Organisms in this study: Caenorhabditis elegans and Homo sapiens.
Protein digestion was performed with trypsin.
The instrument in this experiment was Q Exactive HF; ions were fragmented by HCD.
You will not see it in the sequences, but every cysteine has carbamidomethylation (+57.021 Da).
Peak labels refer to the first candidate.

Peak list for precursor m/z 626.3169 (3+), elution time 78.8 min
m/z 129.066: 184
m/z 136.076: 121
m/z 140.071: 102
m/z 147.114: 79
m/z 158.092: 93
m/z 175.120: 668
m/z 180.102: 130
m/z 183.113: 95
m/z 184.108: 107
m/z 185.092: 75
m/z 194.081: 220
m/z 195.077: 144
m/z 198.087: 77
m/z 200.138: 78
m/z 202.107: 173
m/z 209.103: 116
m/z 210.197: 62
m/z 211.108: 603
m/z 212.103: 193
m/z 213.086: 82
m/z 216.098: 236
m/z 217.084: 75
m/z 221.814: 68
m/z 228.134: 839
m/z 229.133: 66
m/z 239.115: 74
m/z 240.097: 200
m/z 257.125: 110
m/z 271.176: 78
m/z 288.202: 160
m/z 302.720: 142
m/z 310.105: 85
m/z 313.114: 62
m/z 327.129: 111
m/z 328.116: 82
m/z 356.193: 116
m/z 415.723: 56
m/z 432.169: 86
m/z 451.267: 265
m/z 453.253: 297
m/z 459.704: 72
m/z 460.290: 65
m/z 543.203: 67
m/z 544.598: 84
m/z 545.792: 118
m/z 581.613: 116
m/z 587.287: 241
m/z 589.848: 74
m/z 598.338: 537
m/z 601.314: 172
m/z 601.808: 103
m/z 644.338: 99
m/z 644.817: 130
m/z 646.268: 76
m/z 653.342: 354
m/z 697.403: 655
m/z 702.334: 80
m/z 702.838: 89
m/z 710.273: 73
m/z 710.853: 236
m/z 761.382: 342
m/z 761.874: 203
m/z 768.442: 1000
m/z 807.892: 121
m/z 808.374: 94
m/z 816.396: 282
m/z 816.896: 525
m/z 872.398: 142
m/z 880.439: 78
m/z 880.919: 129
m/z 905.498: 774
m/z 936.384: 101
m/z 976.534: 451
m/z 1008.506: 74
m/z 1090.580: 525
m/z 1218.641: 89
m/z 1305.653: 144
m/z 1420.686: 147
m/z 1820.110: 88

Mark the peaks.
y6 768.44; b2 228.13; y7 905.50; y1 175.12; y5 697.40; b2-NH3 211.11; y4 598.34; y14-NH3^2 816.90; y9 1090.58; y8 976.53; y11^2 653.34; y13^2 761.38; y7^2 453.25; y14-H2O^2 816.40; y3 451.27; internal SQ 216.10; y12^2 710.85; y10-NH3^2 601.31; y2 288.20; y12 1420.69; y11 1305.65; y11-NH3^2 644.82; y15-NH3^2 880.92; imm Y 136.08; y9^2 545.79; b3 356.19; internal AH 209.10; internal QQ 257.13; y11-H2O^2 644.34; y1-NH3 158.09; y10 1218.64; y12-NH3^2+i 702.84; internal QTDS 432.17; y12-NH3^2 702.33; a2 200.14; y15-H2O^2 880.44; y2-NH3 271.18; internal SQ-H2O 198.09; internal TD 217.08

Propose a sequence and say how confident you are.
VQQTDSQNAHAVFYLR
Est. probability: 0.99

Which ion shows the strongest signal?
The ion observed at m/z 768.442 is y6. It represents the last 6 residues (AVFYLR), charge 1+.

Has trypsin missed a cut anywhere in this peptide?
None were missed.

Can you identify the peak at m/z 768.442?
What appears at m/z 768.442 is y6, namely the last 6 residues (AVFYLR), charge 1+.